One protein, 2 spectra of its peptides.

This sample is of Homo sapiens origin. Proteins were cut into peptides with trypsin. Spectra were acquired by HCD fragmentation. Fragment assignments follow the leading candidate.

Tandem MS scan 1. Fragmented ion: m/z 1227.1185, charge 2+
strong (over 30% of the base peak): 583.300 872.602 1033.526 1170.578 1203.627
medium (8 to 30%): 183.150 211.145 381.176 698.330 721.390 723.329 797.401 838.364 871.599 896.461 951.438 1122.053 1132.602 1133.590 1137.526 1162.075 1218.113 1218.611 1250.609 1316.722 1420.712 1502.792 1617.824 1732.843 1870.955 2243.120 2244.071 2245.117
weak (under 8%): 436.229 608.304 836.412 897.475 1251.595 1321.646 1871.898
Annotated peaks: 436.229: y3 | 583.300: y4 | 698.330: y5 | 797.401: y6 | 896.461: y7 | 1033.526: y8 | 1132.602: y9 | 1203.627: y10 | 1316.722: y11 | 1502.792: y12 | 1617.824: y13 | 1732.843: y14 | 2243.120: y19 | 1122.053: y19++ | 1170.578: y20++ | 211.145: b2 | 608.304: b6 | 721.390: b7 | 836.412: b8 | 951.438: b9 | 1137.526: b10 | 1250.609: b11 | 1321.646: b12 | 1420.712: b13 | 1870.955: b17 | 1162.075: y20-NH3++ | 183.150: a2 | 1218.113: precursor-H2O++ | 1218.611: precursor-NH3++ | 381.176: internal PPGE
Candidates:
1) LPPGENIDDWIAVHVVDFFNR (prob. 99%)

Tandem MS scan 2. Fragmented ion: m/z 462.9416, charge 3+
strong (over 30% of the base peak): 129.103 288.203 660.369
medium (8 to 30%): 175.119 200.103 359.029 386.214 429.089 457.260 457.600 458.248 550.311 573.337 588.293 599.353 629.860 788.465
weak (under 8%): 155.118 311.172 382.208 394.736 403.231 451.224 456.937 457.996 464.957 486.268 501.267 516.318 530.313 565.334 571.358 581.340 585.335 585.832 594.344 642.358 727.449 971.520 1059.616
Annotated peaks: 175.119: y1 | 288.203: y2 | 403.231: y3 | 516.318: y4 | 573.337: y5 | 660.369: y6 | 788.465: y7 | 394.736: y7++ | 1059.616: y10 | 530.313: y10++ | 594.344: y11++ | 629.860: y12++ | 486.268: b5 | 599.353: b6 | 727.449: b7 | 550.311: b11++ | 642.358: y6-H2O | 585.335: y11-H2O++ | 585.832: y11-NH3++ | 311.172: b3-NH3 | 382.208: b4-NH3 | 581.340: b6-H2O | 571.358: a6 | 456.937: precursor-H2O+++ | 200.103: internal AQ
Candidates:
1) KAQASLKSGLDLR (prob. 99%)

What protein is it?
MOB kinase activator 3C (MOB3C, Q70IA8).

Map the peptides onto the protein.
KAQASLKSGLDLR (33-45), LPPGENIDDWIAVHVVDFFNR (50-70).

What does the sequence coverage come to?
34 of 216 residues; coverage 16%.